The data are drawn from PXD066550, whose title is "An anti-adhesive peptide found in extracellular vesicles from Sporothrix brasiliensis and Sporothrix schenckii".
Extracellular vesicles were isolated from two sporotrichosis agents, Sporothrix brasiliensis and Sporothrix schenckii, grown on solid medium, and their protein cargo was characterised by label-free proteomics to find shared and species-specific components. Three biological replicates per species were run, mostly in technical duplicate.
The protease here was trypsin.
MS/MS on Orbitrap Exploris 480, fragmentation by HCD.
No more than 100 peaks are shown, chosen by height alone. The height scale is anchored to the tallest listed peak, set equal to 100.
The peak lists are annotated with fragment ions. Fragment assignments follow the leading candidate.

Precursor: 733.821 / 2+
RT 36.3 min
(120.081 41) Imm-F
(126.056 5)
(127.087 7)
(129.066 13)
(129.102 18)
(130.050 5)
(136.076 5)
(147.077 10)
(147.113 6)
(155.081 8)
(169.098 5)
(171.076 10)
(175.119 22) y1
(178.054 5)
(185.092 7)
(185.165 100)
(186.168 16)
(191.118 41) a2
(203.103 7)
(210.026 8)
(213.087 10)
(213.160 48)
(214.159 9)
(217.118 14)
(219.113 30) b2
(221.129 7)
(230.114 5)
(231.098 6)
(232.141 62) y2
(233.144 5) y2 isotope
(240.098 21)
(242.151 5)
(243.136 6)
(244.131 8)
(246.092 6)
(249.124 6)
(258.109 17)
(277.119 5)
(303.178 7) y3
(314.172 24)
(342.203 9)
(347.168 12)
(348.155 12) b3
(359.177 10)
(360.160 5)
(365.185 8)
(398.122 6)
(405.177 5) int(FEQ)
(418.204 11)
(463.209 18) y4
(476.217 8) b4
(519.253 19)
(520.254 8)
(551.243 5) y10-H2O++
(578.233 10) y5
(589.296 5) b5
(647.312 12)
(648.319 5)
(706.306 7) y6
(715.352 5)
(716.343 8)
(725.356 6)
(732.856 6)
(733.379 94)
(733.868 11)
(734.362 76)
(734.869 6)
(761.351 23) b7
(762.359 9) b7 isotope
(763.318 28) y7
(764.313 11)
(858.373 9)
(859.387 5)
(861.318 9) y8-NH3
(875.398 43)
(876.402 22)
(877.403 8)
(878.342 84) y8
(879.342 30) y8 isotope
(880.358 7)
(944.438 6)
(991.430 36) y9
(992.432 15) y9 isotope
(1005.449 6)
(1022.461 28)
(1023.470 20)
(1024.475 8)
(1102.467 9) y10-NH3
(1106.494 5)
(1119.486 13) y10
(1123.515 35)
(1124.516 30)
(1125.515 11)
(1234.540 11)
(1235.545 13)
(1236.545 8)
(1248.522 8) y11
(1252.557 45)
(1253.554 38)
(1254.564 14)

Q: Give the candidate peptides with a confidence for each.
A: AFEQLN(deam)GQDC(cam)AGR
Confidence in the match: 99%

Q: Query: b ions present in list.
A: b2, b3, b4, b5 and b7.